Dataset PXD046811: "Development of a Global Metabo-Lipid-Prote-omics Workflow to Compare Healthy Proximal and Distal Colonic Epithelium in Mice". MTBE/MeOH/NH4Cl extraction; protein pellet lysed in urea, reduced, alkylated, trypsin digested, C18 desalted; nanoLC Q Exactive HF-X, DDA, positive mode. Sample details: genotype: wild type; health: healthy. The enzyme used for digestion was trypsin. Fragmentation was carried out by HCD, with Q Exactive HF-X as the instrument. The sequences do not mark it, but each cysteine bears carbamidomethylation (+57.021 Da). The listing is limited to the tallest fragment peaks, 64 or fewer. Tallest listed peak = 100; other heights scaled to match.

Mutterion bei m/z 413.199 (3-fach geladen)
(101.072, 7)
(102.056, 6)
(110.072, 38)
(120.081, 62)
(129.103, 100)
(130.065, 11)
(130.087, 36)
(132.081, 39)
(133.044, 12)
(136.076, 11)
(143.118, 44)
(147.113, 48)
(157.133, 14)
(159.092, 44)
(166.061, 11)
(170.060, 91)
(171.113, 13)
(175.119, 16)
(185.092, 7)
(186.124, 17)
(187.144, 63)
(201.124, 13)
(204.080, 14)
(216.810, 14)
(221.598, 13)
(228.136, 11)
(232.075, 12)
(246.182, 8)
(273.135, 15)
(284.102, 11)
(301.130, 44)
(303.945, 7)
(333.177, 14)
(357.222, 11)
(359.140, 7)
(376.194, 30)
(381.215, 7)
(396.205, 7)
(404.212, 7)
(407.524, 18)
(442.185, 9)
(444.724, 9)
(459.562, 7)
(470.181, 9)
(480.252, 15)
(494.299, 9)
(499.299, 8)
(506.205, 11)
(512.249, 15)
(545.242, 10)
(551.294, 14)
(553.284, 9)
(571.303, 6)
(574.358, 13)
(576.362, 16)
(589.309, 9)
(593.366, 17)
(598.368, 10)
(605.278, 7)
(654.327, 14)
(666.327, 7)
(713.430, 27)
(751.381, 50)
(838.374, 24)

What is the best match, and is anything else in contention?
{"WYHPTCFVK": "near certain"}

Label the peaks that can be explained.
H immonium (110.07); F immonium (120.08); y1-H2O (129.10); y1-NH3 (130.09); C(cam) immonium (133.04); Y immonium (136.08); y1 (147.11); W immonium (159.09); y2 (246.18); int PTC (359.14); y6^2+ (376.19); parent-NH3^3+ (407.52); y7^2+ (444.72); int PTCF (506.21); y4 (553.28); int PTCFV (605.28); y5 (654.33); y6 (751.38)

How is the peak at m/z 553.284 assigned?
Peak at m/z 553.284, assigned y4: the last 4 residues (CFVK), charge 1+.

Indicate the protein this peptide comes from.
Poly [ADP-ribose] polymerase 1 (Parp1, P11103), residues 157 to 165.

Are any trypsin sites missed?
No.

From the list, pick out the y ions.
y1, y2, y4, y5, y6 and y7.